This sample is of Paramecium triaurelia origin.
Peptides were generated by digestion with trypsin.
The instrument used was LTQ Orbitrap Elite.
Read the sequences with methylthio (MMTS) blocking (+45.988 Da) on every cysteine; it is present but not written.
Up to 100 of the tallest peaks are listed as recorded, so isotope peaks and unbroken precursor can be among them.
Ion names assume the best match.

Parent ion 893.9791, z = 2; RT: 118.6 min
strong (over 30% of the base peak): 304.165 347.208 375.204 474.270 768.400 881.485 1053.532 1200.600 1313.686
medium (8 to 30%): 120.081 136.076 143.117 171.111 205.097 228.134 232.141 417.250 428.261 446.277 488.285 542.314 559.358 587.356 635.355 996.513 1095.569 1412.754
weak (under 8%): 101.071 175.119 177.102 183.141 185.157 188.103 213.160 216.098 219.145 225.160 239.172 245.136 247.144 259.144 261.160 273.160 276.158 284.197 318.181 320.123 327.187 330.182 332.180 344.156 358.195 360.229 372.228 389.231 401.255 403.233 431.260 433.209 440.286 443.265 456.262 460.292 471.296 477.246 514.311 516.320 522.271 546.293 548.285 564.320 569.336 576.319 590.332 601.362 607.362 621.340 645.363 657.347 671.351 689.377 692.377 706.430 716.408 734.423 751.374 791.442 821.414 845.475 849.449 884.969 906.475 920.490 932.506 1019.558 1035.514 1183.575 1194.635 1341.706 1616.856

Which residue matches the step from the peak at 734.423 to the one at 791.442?
Between the peaks lies a gap of 57.019, matching glycine (G), for which the residue mass is 57.021.

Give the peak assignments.
120.081 (imm(F)), 143.117 (a2), 171.111 (b2), 175.119 (y1), 177.102 (int. GF-CO), 205.097 (int. GF), 213.160 (int. VL), 228.134 (b3), 232.141 (y2), 247.144 (int. FV), 261.160 (int. LF), 304.165 (int. VGF), 318.181 (int. LFG), 320.123 (int. FGD), 347.208 (a4), 360.229 (int. FVL), 375.204 (b4), 403.233 (int. VGFV), 417.250 (int. GFVL), 428.261 (y4), 433.209 (int. LFGD), 446.277 (a5), 456.262 (b5-H2O), 474.270 (b5), 559.358 (a6), 587.356 (b6), 657.347 (y12(2+)), 671.351 (y6), 706.430 (a7), 716.408 (b7-H2O), 734.423 (b7), 751.374 (y7-NH3), 768.400 (y7), 791.442 (b8), 849.449 (y16-H2O(2+)), 881.485 (y8), 884.969 (precursor-H2O(2+)), 906.475 (b9), 996.513 (y9), 1019.558 (b10), 1035.514 (y10-H2O), 1053.532 (y10), 1183.575 (y11-NH3), 1200.600 (y11), 1313.686 (y12), 1412.754 (y13), 1616.856 (y15)

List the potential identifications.
AVGFVLFGDLPENPVGR [very strong]

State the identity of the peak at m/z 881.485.
m/z: 881.485 | Ion: y8 | Description: the last 8 residues (LPENPVGR), charge 1+

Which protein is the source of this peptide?
Uncharacterized protein (POCTA_138.1.T0150358, A0A8S1SXG9, Paramecium octaurelia), residues 7167 to 7183; it is shared, with other genes numbering 1.